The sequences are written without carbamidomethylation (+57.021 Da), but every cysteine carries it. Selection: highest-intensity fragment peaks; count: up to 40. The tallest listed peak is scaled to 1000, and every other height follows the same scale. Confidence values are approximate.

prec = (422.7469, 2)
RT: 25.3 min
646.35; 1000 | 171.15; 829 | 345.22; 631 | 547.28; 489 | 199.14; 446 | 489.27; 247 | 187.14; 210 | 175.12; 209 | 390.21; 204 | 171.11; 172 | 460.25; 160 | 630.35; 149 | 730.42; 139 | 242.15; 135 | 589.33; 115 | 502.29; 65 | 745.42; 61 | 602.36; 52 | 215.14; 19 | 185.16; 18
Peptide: VVVSN(+0.98)LGR
Assignment confidence: 99%
Modified residues: deamidation on N5; Formula: C36H65N11O12; Calculated monoisotopic mass: 843.4814 Da; Precursor error: -2.6 ppm; Explained intensity: 75%; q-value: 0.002; Measured neutral mass: 843.479 Da
Identified fragments:
646.35 y6
171.15 a2
345.22 y3
547.28 y5
199.14 b2
175.12 y1
171.11 int LG
460.25 y4
745.42 y7

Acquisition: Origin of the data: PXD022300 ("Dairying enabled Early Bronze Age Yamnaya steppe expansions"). Ancient dental calculus from individuals of the western Eurasian steppe, from the Eneolithic to the Late Bronze Age, was analysed by shotgun palaeoproteomics. The aim was to detect dietary milk proteins and their animal source, and to test whether dairying began at the start of the Early Bronze Age. Each run is one individual's calculus extract. Recorded for this sample: organism: Homo sapiens; material: dental calculus (ancient). For digestion, trypsin was used. The mass spectrometer used for acquisition was Q Exactive HF.